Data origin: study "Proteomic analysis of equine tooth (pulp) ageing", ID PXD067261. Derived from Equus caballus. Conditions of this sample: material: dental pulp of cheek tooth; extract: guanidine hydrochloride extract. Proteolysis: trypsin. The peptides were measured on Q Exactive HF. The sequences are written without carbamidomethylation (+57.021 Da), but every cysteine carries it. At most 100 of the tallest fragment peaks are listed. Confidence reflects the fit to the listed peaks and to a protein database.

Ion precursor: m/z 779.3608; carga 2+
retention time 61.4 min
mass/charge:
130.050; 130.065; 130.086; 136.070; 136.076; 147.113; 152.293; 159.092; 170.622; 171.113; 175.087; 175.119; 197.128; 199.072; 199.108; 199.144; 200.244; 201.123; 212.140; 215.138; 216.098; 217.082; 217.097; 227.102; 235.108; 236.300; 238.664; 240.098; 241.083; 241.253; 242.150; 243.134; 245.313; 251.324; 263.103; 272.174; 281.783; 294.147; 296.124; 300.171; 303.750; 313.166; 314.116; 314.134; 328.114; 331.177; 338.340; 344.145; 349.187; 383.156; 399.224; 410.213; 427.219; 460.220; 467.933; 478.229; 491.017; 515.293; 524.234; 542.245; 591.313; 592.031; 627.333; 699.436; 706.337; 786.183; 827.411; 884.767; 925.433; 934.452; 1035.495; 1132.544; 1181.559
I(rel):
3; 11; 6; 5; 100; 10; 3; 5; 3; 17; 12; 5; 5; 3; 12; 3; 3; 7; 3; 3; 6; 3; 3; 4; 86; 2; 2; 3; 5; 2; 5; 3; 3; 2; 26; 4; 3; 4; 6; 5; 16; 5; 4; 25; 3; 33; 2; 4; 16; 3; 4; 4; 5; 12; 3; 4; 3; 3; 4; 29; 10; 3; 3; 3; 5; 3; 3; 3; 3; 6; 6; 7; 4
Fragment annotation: 147.113 = y(1); 349.187 = y(2); 478.229 = y(3); 591.313 = y(4); 706.337 = y(5); 410.213 = y(6)^2+; 934.452 = y(7); 1035.495 = y(8); 1132.544 = y(9); 263.103 = b(2); 130.086 = y(1)-NH3; 331.177 = y(2)-H2O; 460.220 = y(3)-H2O; 235.108 = a(2); 171.113 = PT-CO internal; 199.072 = TD-H2O internal; 199.108 = PT internal; 215.138 = IE-CO internal; 217.082 = TD internal; 243.134 = IE internal; 296.124 = PTD-H2O internal; 314.134 = PTD internal; 344.145 = DID internal; 427.219 = PTDI internal; 542.245 = PTDID internal; 136.076 = imm Y; 159.092 = imm W
Match: DFYPTDIDIEW[+15.9949]K
P(correct): 0.90
Elemental formula: C73H100N14O24
Calculated monoisotopic mass: 1556.7035 Da
Mass error: +2.3 ppm
Intensity explained: 70%
Cleavages seen: 10 of 11
Neutral mass: 1556.707 Da